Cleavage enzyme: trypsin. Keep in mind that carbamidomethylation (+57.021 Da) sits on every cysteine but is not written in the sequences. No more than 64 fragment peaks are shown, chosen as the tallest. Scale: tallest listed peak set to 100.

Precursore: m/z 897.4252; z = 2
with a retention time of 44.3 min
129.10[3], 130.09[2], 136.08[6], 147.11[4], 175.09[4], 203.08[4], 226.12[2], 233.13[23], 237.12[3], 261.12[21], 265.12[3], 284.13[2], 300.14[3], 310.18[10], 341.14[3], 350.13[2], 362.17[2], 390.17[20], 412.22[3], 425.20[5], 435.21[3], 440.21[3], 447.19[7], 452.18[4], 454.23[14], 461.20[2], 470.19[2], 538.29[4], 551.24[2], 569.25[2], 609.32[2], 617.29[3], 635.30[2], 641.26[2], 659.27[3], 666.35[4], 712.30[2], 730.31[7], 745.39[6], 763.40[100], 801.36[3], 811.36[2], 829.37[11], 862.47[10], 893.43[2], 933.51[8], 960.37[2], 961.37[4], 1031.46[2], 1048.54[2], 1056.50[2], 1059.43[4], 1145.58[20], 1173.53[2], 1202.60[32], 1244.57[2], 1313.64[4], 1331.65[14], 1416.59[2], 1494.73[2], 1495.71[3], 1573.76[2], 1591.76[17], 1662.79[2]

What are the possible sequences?
MAPYQ[Deamidated]GPDAVPGALDYK [99%]

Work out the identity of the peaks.
mz,ion
129.10,y1-H2O
130.09,y1-NH3
136.08,immonium Y
147.11,y1
175.09,a2
203.08,b2
226.12,internal-PGA
233.13,internal-PY-CO
261.12,internal-PY
284.13,internal-Q[Deamidated]GP
300.14,b3
310.18,y2
341.14,internal-GPDA
350.13,internal-YQ[Deamidated]G
390.17,internal-PYQ[Deamidated]
425.20,y3
447.19,internal-PYQ[Deamidated]G
454.23,internal-PGALD
461.20,internal-APYQ[Deamidated]
538.29,y4
609.32,y5
617.29,internal-PGALDY
659.27,internal-PYQ[Deamidated]GPD
666.35,y6
745.39,y7-H2O
763.40,y7
862.47,y8
933.51,y9
1031.46,b10
1145.58,y11
1202.60,y12
1313.64,y13-H2O
1331.65,y13
1573.76,y15-H2O
1591.76,y15
1662.79,y16

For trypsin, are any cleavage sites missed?
Count: 0.

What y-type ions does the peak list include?
y1, y2, y3, y4, y5, y6, y7, y8, y9, y11, y12, y13, y15 and y16.